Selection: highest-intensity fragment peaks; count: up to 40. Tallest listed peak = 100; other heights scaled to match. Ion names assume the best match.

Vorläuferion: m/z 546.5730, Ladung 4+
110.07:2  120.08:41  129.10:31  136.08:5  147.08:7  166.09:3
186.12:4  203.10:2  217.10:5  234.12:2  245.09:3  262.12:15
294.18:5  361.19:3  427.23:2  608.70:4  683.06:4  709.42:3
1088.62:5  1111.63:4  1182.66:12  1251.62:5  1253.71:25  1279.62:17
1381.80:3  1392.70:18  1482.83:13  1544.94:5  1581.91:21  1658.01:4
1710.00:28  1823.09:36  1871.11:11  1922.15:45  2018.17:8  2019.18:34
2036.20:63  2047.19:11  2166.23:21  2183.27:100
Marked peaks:
  120.08 imm. F
  166.09 y1
  234.12 a2
  245.09 b2-NH3
  262.12 b2
  294.18 y2
  361.19 b3
  1111.63 y9
  1182.66 y10
  1253.71 y11
  1381.80 y12
  1482.83 y13
  1581.91 y14
  1710.00 y15
  1823.09 y16
  1922.15 y17
  2018.17 b18
  2019.18 y18-NH3
  2036.20 y18
  2183.27 p
Proposed sequence: FNVLKVTKAAGTKKQFQKF [99%]
Chemical formula: C103H167N27O25
Theoretical neutral mass: 2182.2626 Da
Cleavages seen: 12 of 18

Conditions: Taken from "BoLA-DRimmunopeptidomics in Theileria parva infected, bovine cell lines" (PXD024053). The sample was sourced from Bos taurus. Measurement was carried out with no protease digestion.